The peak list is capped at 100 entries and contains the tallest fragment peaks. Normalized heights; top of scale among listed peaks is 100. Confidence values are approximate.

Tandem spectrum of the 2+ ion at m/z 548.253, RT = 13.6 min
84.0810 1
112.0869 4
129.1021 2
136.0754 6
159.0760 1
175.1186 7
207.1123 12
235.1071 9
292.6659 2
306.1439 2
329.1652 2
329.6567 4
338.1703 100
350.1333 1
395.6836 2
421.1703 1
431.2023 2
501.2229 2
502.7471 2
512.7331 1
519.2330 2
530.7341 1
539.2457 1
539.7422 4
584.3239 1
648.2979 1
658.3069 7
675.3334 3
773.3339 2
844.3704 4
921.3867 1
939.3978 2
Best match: AYADPC[Carbamidomethyl]SRR 99%
PTMs: carbamidomethylation on C6
Formula: C44H70N16O15S
Theoretical neutral mass: 1094.4927 Da
Source protein: G patch domain-containing protein 4 (GPATCH4, Q5T3I0)
Protein's organism: Homo sapiens
Neutral mass: 1094.491 Da
Fragment annotation:
175.1186	y1 +R
675.3334	y5
338.1703	y5++
395.6836	y6++ +D
431.2023	y7++ +A
512.7331	y8++ +Y
235.1071	b2 +AY
306.1439	b3 +A
421.1703	b4 +D
921.3867	b8
658.3069	y5-NH3
329.1652	y5-H2O++
329.6567	y5-NH3++
773.3339	y6-NH3
844.3704	y7-NH3
207.1123	a2
539.2457	precursor-H2O++
539.7422	precursor-NH3++
350.1333	internal-YAD
501.2229	internal-PC[Carbamidomethyl]SR
112.0869	imm(R-NH3)
136.0754	imm(Y)

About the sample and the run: The specimen is from Homo sapiens. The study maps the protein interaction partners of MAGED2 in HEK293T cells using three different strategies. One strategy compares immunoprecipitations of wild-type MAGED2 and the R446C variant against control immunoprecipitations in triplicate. Sample conditions: strain: HEK293T; material: cells. The enzyme used for digestion was trypsin. Precursors were fragmented using HCD.